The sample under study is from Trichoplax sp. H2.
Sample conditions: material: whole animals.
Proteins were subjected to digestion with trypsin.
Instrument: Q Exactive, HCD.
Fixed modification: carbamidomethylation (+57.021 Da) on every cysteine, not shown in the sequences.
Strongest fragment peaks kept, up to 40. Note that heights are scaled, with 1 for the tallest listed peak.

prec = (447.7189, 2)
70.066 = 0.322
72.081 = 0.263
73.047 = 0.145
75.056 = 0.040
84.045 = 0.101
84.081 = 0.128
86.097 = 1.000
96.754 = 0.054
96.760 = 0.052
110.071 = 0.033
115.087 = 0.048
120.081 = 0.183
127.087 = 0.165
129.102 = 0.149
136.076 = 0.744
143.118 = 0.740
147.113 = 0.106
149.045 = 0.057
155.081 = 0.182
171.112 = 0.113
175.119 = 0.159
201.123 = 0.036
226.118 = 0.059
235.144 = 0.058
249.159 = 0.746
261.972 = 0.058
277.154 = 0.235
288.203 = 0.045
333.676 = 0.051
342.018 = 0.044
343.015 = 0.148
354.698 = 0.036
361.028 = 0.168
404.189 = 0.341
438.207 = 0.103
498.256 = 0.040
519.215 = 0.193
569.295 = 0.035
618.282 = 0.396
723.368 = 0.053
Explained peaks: 72.081 is imm(V), 86.097 is imm(L/I), 136.076 is imm(Y), 175.119 is y1, 249.159 is a2, 277.154 is b2, 404.189 is y4, 519.215 is y5, 618.282 is y6
Putative peptide: LYVDGGDR - firm
PTMs: none
Monoisotopic mass: 893.4243 Da
Bonds covered: 4 of 7
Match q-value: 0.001
Source protein: Calpain catalytic domain-containing protein (TRIADDRAFT_21543, B3RNL8)
Residues: 65-72
Neutral mass: 893.423 Da